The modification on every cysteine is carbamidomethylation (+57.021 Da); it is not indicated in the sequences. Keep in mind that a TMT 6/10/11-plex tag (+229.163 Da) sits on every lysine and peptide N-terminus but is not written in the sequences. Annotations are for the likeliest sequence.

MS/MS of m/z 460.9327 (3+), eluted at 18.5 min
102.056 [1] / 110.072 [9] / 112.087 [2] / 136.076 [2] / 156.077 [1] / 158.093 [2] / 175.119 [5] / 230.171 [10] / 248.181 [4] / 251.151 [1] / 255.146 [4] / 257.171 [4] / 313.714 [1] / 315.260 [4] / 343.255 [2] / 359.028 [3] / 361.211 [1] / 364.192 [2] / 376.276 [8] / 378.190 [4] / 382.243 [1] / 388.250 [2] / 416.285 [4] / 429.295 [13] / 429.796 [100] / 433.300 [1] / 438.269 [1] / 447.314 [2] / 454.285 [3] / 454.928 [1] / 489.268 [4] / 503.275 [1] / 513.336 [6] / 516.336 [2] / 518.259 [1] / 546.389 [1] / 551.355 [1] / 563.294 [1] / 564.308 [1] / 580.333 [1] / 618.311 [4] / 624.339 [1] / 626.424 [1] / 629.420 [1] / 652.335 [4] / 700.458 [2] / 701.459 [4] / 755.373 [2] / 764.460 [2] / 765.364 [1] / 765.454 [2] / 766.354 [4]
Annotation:
- y1+, 376.276
- y2+, 513.336
- y2++, 257.171
- y3+, 626.424
- y3++, 313.714
- y4++, 382.243
- b3+, 618.311
- b4+, 755.373
- b4++, 378.190
- precursor-H2O+++, 454.928
- imm H, 110.072
- intact tag, 230.171
Peptide call: CIN[Deamidated]HLHK (very likely, 95%)
Modified residues: deamidation on N3
Chemical formula: C55[13C]8H103N15[15N]2O15S
Backbone bonds with an ion: 4 of 6
Protein match: Scaffold attachment factor B1 (Safb, O88453)
Location: 485-491
Neutral mass: 1379.776 Da
Residues whose order the peaks leave open: C1-N3

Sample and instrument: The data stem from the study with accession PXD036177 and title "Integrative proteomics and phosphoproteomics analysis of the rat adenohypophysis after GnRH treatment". The sample was prepared from Rattus norvegicus. Sample details: material: adenohypophysis; multiplexed conditions: negative control and GnRH (gonadorelin) treated. The protease used was trypsin. Instrument and fragmentation method: Q Exactive HF, HCD.